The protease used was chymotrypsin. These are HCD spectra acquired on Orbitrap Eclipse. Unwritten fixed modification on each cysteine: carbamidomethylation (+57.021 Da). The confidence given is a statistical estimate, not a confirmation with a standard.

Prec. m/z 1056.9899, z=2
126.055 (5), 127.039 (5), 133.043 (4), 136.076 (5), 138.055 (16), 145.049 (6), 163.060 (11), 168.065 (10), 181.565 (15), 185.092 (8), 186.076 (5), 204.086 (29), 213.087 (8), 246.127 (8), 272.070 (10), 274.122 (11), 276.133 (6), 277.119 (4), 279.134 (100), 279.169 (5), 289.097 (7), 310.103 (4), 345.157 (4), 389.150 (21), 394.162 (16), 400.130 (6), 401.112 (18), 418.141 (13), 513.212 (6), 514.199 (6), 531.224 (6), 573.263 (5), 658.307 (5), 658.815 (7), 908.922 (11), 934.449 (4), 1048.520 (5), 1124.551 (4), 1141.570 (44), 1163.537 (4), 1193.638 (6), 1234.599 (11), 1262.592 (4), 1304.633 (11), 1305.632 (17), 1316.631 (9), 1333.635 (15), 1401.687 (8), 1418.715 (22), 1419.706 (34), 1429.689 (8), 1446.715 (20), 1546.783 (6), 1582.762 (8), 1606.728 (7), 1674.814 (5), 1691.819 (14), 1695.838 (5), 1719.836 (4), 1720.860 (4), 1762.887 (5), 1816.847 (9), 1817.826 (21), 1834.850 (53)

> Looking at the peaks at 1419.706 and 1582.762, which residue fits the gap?
They sit 163.056 apart, and that matches tyrosine (Y) (residue mass 163.063).

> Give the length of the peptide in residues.
A total of 17 residues.

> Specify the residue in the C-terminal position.
Tyrosine [Y].

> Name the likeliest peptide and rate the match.
- QCELYPSREVAICLDPY: firm, 99%

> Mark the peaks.
279.134 = y2; 1834.850 = b15; 1419.706 = y12; 1418.715 = a12; 1817.826 = b15-NH3; 389.150 = CLD internal; 1446.715 = b12; 401.112 = b3-NH3; 1305.632 = y11-NH3; 394.162 = y3; 1333.635 = b11; 418.141 = b3; 1304.633 = y11-H2O; 274.122 = IC internal; 1234.599 = a10; 908.922 = b15-H2O²⁺; 272.070 = b2-NH3; 1816.847 = b15-H2O; 246.127 = IC-CO internal; 185.092 = PS internal; 1582.762 = y13; 213.087 = DP internal; 1429.689 = b12-NH3; 1401.687 = y12-H2O; 289.097 = b2; 658.815 = b11-H2O²⁺ 13C; 1606.728 = b13; 513.212 = b4-H2O; 400.130 = b3-H2O; 514.199 = b4-NH3; 531.224 = b4; 136.076 = immonium Y; 658.307 = b11-H2O²⁺; 573.263 = b9-H2O²⁺; 1695.838 = y14; 133.043 = immonium C(cam); 1719.836 = b14; 1262.592 = b10; 1163.537 = b9

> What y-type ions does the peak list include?
y2, y3, y12, y13 and y14.

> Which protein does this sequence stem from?
Disco-interacting protein 2 homolog C (DIP2C, Q9Y2E4), residues 1167 to 1183.